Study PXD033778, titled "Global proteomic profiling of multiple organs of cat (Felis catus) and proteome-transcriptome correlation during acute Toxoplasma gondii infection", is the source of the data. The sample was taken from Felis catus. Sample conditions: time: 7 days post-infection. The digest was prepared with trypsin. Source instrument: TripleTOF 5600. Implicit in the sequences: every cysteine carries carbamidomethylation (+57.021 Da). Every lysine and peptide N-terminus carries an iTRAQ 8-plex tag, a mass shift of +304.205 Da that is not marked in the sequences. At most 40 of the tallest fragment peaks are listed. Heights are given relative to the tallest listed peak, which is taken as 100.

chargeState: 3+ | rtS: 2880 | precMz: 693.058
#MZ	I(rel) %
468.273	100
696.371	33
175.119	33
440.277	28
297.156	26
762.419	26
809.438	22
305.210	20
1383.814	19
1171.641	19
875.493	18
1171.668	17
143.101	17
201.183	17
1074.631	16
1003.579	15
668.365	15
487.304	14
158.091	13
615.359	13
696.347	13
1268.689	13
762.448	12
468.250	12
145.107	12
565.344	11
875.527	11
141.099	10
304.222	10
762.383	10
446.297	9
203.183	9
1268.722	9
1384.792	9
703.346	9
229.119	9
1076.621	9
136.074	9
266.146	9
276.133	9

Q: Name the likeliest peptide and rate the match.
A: YPMIPPAQLFQLQAR
Reliability: very high

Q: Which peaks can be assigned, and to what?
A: 468.273 b1, 696.371 b3, 175.119 y1, 440.277 a1, 297.156 PAQ internal, 762.419 y6, 809.438 b4, 875.493 y7, 1171.668 y10, 1003.579 y8, 668.365 a3, 487.304 y4, 158.091 y1-NH3, 615.359 y5, 1268.722 y11, 136.074 imm(Y), 276.133 FQ internal

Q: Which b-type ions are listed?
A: b1, b3 and b4.